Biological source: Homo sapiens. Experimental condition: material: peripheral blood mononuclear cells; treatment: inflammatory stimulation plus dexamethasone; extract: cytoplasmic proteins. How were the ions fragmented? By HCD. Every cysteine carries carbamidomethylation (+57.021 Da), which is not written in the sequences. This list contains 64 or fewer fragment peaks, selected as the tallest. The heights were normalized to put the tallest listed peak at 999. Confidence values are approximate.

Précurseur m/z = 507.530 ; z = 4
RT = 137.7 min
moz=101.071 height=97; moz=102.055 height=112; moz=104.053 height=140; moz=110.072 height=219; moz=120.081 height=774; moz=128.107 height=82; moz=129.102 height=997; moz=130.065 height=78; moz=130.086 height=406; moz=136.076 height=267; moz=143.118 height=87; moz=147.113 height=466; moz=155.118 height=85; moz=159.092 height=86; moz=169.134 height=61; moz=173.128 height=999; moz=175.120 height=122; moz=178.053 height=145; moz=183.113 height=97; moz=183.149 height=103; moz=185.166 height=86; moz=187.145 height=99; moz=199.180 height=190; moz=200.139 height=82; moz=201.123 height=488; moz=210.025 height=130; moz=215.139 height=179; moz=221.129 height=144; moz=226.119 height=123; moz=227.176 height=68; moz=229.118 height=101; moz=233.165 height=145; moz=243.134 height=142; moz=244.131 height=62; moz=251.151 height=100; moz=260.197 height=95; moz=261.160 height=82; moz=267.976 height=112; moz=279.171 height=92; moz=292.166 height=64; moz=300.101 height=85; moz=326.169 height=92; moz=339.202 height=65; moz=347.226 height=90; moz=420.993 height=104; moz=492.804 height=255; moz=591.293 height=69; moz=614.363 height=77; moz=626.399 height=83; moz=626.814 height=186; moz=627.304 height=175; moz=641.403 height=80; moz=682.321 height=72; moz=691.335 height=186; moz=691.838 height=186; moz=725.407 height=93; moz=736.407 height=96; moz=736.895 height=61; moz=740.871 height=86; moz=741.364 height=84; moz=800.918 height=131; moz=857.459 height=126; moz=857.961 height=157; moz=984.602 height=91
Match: LSILEEDKDWRPAITIK
Confidence: fairly confident, 90%
Not ruled out: none found
Modifications: none
Elemental formula: C92H151N23O28
Bonds covered: 8 of 16
From protein: SUMO-conjugating enzyme UBC9 (UBE2I, P63279)
Location: 94-110
What each peak is:
102.055	imm(E)
129.102	y1-H2O
130.086	y1-NH3
147.113	y1
159.092	imm(W)
173.128	a2
183.113	b2-H2O
201.123	b2
260.197	y2
492.804	y8++
614.363	y10++
736.407	y12++
800.918	y13++
857.459	y14++
857.961	y14++ isotope
984.602	y8